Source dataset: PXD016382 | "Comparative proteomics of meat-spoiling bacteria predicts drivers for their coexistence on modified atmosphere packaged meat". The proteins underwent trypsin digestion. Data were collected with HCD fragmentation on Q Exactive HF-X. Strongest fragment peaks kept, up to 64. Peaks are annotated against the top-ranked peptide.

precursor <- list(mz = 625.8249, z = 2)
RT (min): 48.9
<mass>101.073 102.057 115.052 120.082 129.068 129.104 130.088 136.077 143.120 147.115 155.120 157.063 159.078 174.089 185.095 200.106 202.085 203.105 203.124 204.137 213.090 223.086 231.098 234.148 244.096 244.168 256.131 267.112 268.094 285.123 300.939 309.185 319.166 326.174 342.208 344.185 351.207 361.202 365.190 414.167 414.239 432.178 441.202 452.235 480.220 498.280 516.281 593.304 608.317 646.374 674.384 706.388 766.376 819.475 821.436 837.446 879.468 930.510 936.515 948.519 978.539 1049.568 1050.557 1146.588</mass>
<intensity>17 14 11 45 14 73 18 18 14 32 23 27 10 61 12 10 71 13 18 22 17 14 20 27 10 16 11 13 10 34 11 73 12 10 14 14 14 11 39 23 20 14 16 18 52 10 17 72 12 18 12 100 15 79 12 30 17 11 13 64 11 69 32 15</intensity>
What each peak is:
706.388	y(6)+
819.475	y(7)+
129.104	y(1)-H2O+
593.304	y(5)+
202.085	b(2)+
1049.568	y(9)+
948.519	y(8)+
174.089	a(2)+
480.220	y(4)+
365.190	y(3)+
285.123	b(3)-H2O+
147.115	y(1)+
234.148	y(2)+
414.167	b(4)-H2O+
130.088	y(1)-NH3+
516.281	y(9)-H2O++
432.178	b(4)+
102.057	immonium E
342.208	internal ILD
344.185	internal TEI
930.510	y(8)-H2O+
326.174	internal TEI-H2O
Peptide: NSTEIILDMSK (0.99)
PTMs: none
Monoisotopic mass: 1249.6224 Da
Intensity explained: 55%
Species: Leuconostoc gelidum
Order not shown by the fragments: N1-S2